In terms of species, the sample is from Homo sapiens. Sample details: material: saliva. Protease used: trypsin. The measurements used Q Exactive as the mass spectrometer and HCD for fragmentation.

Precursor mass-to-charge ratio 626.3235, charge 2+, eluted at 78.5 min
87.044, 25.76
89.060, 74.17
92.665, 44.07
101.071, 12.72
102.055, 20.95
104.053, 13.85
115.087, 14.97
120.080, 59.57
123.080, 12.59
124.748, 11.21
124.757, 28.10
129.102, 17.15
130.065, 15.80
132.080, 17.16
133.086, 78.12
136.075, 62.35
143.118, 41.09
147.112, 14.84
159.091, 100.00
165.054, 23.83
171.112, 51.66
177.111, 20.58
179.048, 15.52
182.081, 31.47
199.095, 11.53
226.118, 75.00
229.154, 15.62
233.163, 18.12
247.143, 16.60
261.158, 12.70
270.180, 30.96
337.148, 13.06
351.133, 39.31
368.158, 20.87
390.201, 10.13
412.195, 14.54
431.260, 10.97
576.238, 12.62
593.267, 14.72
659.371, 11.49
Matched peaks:
  182.081 y1 +Y
  368.158 y2 +W
  593.267 y4 +PQ
  171.112 b2 +AV
  270.180 b3 +V
  659.371 b6 +FLE
  576.238 y4-NH3
  143.118 a2
  390.201 int(FLE)
  412.195 int(PQW)
  101.071 imm. Q
  102.055 imm. E
  120.080 imm. F
  136.075 imm. Y
  159.091 imm. W
Candidates:
1. AVVFLEPQWY	confident, 99%
Modifications: none; Monoisotopic mass: 1250.6336 Da; Explained intensity: 44%; Bonds covered: 5 of 9; Termini: one end was not made by the enzyme; Stretches of unproven order: A1-V2, F4-E6, P7-Q8